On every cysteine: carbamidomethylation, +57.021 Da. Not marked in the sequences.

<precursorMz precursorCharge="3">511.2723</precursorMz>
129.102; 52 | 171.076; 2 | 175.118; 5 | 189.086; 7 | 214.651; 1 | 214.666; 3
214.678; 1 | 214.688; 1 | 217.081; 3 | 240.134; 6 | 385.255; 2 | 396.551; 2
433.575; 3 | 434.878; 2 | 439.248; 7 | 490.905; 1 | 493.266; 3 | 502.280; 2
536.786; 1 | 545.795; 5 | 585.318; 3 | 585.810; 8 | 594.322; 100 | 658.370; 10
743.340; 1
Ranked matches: {"SEKPSTSHHRPLR": "99%"}
Molecular formula: C64H106N24O20
Monoisotopic mass: 1530.8015 Da
Mass error: -4.2 ppm
Matched intensity: 67%
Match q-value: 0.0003
From protein: Protein spire homolog 1 (Spire1, Q52KF3)
Organism: Mus musculus
Peaks accounted for: 594.32 -> y(10)^2, 658.37 -> y(11)^2, 585.81 -> y(10)-17^2, 439.25 -> y(11)^3, 189.09 -> a(2), 175.12 -> y(1), 545.80 -> y(9)^2, 217.08 -> b(2), 585.32 -> y(10)-18^2, 396.55 -> y(10)^3, 502.28 -> y(8)^2, 385.26 -> y(3), 536.79 -> y(9)-18^2

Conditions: The specimen is from Mus musculus. Experimental condition: material: brain lysate; extract: RNA pulldown eluate (biotin elution). Digest: trypsin. Data acquired on Q Exactive HF.